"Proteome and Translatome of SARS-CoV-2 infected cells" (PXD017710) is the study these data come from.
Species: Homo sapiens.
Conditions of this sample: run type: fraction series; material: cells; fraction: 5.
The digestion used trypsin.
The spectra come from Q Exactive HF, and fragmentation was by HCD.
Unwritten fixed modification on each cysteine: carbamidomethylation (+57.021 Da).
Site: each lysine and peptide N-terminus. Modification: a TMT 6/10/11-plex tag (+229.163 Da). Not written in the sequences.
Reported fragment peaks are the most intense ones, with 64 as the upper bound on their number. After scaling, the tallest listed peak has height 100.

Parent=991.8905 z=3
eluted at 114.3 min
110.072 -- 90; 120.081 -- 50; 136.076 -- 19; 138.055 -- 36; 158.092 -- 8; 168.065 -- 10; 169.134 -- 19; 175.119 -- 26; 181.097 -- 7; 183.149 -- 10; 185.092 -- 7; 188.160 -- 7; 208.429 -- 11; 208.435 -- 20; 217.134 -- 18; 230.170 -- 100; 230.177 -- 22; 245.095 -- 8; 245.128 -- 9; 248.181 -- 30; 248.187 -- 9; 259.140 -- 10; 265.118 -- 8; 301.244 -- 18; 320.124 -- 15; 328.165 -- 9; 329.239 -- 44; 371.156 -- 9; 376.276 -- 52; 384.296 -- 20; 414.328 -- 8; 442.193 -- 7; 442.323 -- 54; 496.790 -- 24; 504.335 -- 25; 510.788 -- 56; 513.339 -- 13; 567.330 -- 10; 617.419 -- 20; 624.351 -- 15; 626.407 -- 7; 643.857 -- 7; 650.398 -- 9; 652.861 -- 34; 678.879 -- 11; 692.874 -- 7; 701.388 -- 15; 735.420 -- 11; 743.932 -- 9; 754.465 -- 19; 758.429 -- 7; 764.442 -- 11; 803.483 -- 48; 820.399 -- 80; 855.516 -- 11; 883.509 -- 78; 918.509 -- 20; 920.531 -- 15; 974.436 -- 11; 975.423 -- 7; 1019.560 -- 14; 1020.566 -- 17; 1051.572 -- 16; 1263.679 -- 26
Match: VIPSQEHLNGPLPVPFTN[Deamidated]GEIQK
Match confidence: firm
Share of listed intensity explained: 62%
Backbone bonds with an ion: 17 of 22
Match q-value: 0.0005
Neutral mass: 2972.650 Da
Residues whose order the peaks leave open: P3-S4, L12-V14, P15-F16, G19-E20
Explained peaks:
110.072 -- 90 imm. H; 120.081 -- 50 imm. F; 136.076 -- 19 ?; 138.055 -- 36 ?; 158.092 -- 8 ?; 168.065 -- 10 ?; 169.134 -- 19 ?; 175.119 -- 26 ?; 181.097 -- 7 ?; 183.149 -- 10 ?; 185.092 -- 7 internal PS; 188.160 -- 7 ?; 208.429 -- 11 ?; 208.435 -- 20 ?; 217.134 -- 18 internal PF-28; 230.170 -- 100 tag ion; 230.177 -- 22 ?; 245.095 -- 8 ?; 245.128 -- 9 internal PF; 248.181 -- 30 ?; 248.187 -- 9 ?; 259.140 -- 10 ?; 265.118 -- 8 ?; 301.244 -- 18 a1; 320.124 -- 15 ?; 328.165 -- 9 ?; 329.239 -- 44 b1; 371.156 -- 9 ?; 376.276 -- 52 y1; 384.296 -- 20 ?; 414.328 -- 8 a2; 442.193 -- 7 internal PSQE; 442.323 -- 54 b2; 496.790 -- 24 ?; 504.335 -- 25 y2; 510.788 -- 56 b7(2+); 513.339 -- 13 ?; 567.330 -- 10 b8(2+); 617.419 -- 20 y3; 624.351 -- 15 b9(2+); 626.407 -- 7 b4; 643.857 -- 7 b10-18(2+); 650.398 -- 9 ?; 652.861 -- 34 b10(2+); 678.879 -- 11 ?; 692.874 -- 7 b11-17(2+); 701.388 -- 15 b11(2+); 735.420 -- 11 ?; 743.932 -- 9 ?; 754.465 -- 19 b5; 758.429 -- 7 ?; 764.442 -- 11 ?; 803.483 -- 48 y5; 820.399 -- 80 ?; 855.516 -- 11 a6; 883.509 -- 78 b6; 918.509 -- 20 y6; 920.531 -- 15 ?; 974.436 -- 11 ?; 975.423 -- 7 ?; 1019.560 -- 14 y7; 1020.566 -- 17 b7; 1051.572 -- 16 ?; 1263.679 -- 26 y9